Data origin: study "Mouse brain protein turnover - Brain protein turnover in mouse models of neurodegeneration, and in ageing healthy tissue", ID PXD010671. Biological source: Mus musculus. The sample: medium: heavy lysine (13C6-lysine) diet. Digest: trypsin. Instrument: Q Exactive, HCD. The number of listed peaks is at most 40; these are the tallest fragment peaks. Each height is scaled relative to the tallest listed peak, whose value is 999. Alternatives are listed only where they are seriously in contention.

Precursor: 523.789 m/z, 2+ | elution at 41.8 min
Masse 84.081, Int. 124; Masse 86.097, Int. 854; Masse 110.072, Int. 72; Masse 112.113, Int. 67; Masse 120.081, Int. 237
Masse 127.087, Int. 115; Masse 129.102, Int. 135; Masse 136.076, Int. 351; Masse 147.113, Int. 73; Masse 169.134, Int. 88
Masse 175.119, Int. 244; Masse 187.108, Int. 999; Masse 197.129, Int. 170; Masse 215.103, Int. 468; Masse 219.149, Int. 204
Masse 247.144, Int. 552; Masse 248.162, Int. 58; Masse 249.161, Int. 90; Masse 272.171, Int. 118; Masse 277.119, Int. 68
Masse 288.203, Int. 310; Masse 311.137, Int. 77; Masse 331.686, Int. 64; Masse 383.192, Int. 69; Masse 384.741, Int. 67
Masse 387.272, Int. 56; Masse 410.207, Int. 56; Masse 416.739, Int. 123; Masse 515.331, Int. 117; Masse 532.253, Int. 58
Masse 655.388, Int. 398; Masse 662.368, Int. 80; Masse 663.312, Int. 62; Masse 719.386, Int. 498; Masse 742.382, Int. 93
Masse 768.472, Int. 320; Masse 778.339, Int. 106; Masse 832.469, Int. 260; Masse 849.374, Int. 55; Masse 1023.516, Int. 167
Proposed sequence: DVLGM(ox)QVLR
Match confidence: 99%
Lower-ranked matches: none
Mods: oxidation on M5; Chemical formula: C44H79N13O14S; Calculated mass: 1045.5590 Da; Matched intensity: 60%; From protein: Glyoxalase domain-containing protein 4 (Glod4, Q9CPV4); Residues: 25-33; Measured neutral mass: 1045.563 Da
Peak identities: imm. L/I at 86.097 | y1 at 175.119 | a2 at 187.108 | b2 at 215.103 | y2 at 288.203 | y5²⁺ at 331.686 | y7-CH4SO²⁺ at 384.741 | y3 at 387.272 | y7²⁺ at 416.739 | y4 at 515.331 | y6-CH4SO at 655.388 | y5 at 662.368 | y6 at 719.386 | y7-CH4SO at 768.472 | y7 at 832.469